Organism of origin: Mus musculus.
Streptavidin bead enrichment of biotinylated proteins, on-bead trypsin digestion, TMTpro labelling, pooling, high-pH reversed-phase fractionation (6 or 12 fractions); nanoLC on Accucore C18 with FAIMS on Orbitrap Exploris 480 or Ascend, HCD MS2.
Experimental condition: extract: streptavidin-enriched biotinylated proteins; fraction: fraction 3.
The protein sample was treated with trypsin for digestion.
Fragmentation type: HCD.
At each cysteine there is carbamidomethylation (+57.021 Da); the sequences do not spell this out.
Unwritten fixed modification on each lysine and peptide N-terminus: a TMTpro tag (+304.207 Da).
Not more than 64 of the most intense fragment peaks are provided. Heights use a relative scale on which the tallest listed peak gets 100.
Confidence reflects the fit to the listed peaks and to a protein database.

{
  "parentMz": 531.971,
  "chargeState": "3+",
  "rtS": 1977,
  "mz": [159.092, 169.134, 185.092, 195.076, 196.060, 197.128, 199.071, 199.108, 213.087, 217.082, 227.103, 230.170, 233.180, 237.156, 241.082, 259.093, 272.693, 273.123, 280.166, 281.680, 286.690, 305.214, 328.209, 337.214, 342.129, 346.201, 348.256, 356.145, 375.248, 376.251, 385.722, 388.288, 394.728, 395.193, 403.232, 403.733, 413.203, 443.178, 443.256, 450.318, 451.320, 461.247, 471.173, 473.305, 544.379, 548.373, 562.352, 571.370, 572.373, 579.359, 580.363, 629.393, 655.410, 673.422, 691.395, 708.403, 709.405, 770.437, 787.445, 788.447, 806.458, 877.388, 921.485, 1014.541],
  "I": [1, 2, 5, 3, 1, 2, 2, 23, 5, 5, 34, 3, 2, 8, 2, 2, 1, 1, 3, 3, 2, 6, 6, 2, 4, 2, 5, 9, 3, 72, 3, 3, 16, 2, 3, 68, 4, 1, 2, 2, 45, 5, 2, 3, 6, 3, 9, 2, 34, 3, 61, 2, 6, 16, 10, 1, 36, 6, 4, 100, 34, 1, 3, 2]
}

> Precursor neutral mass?
Result 1592.891 Da; calc: (m/z − 1.00728) × 3.

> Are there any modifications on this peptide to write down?
No, there is none to report.

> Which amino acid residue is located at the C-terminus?
Lysine [K].

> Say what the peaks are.
788.447: b5, 376.251: b1, 403.733: y4^2, 580.363: y2, 451.320: y1, 709.405: y3, 572.373: b3, 227.103: PE internal, 806.458: y4, 199.108: PE-28 internal, 394.728: y4-18^2, 673.422: b4, 691.395: y3-18, 562.352: y2-18, 356.145: PEE internal, 655.410: b4-18, 544.379: a3, 305.214: cleaved tag, 770.437: b5-18, 185.092: DP-28 internal, 213.087: DP internal, 217.082: TD internal, 348.256: a1, 461.247: y5^2, 413.203: PVTD internal, 342.129: DPE internal, 473.305: b2, 921.485: y5, 281.680: y2-18^2, 241.082: EE-18 internal, 169.134: PV-28 internal, 199.071: TD-18 internal, 197.128: PV internal, 471.173: DPEE internal, 346.201: y3-18^2, 259.093: EE internal, 1014.541: b7, 443.178: TDPE internal

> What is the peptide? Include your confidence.
APVTDPEEK (secure, 99%)

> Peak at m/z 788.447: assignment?
m/z 788.447: b5, the first 5 residues (APVTD), charge 1+.